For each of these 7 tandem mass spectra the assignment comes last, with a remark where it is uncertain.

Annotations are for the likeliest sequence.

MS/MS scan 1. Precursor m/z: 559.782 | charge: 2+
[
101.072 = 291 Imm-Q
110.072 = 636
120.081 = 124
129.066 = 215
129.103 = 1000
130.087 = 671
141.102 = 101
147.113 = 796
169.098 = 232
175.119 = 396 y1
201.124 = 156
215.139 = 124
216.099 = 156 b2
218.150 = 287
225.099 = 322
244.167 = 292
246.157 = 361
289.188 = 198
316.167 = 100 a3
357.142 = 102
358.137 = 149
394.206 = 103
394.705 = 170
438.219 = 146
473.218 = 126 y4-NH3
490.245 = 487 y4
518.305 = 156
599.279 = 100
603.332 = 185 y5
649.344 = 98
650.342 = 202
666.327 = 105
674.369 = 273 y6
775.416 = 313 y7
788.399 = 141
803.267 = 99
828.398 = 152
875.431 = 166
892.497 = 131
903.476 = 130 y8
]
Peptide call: TNQTALPSMR (confidence 95%)
Chemical formula: C45H79N15O16S
Cleavages seen: 6 of 9
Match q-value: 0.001
Precursor neutral mass: 1117.549 Da
Order not shown by the fragments: T1-N2, P7-M9

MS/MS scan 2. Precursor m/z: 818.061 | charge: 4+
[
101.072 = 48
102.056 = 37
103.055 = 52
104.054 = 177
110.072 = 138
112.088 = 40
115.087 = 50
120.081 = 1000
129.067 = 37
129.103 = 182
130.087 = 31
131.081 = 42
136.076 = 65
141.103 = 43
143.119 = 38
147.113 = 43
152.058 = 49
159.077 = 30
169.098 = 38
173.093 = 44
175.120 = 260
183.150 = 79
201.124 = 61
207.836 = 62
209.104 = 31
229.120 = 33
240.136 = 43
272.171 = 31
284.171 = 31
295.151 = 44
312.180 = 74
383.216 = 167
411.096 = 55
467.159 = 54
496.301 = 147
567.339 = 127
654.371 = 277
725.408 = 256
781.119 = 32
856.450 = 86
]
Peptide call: unknown
Precursor neutral mass: 3268.215 Da

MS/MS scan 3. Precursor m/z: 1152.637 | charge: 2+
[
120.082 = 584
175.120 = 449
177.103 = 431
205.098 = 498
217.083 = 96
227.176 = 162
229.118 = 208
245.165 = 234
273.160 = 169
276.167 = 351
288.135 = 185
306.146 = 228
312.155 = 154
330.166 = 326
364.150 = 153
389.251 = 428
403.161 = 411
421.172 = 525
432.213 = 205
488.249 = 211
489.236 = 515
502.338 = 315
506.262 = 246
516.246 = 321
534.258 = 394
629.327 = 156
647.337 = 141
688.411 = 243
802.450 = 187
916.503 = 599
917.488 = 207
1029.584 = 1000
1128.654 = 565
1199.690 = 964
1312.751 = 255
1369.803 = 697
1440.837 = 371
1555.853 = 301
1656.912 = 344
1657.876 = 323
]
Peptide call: no confident match
Precursor neutral mass: 2303.259 Da

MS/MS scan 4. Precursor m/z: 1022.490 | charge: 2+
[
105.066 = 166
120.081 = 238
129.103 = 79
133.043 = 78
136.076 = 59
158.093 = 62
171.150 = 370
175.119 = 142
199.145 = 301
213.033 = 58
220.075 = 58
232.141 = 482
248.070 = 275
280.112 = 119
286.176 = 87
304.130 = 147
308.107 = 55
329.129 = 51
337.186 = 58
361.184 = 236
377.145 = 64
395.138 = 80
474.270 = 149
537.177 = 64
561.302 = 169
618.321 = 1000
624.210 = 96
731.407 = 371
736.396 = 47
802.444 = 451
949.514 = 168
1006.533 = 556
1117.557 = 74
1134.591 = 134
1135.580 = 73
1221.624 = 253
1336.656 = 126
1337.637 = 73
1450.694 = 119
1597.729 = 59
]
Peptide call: no reliable match
Precursor neutral mass: 2042.965 Da

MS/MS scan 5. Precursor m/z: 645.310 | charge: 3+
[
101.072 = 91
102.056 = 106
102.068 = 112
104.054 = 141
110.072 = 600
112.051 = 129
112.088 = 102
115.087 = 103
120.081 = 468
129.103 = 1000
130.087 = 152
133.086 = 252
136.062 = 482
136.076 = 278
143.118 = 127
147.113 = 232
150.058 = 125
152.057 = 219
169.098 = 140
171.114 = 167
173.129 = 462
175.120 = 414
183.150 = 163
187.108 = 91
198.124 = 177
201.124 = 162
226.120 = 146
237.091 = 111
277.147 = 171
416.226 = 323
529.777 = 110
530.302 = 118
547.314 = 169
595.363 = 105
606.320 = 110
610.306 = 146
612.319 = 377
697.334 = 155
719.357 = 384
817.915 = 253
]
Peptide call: none found
Precursor neutral mass: 1932.908 Da

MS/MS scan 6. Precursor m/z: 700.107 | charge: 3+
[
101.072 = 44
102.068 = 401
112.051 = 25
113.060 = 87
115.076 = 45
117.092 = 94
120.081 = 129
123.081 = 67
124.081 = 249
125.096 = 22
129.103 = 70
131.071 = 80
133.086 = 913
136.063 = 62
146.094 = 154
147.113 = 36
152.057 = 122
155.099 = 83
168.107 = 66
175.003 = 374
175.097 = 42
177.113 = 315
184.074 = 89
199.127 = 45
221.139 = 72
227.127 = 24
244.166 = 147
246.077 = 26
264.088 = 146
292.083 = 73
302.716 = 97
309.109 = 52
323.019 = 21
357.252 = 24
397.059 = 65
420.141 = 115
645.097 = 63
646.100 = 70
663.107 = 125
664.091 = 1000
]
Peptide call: no reliable match
Precursor neutral mass: 2097.299 Da

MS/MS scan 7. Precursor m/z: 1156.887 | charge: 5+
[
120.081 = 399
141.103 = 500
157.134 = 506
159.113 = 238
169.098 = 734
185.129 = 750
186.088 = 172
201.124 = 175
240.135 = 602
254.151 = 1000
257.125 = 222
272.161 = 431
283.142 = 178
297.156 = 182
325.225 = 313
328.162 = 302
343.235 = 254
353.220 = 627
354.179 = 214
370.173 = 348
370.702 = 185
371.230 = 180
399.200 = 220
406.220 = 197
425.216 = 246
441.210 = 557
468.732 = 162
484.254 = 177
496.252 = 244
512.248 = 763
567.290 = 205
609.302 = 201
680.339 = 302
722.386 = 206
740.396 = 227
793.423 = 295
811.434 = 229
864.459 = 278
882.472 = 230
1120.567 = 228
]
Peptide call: unidentified
Precursor neutral mass: 5779.399 Da

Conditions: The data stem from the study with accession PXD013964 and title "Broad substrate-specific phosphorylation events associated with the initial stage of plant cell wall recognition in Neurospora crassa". The biological material was derived from Neurospora crassa. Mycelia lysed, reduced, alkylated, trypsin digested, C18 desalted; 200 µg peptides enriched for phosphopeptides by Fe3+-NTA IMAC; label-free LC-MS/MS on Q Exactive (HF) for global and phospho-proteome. The proteins were cleaved with trypsin.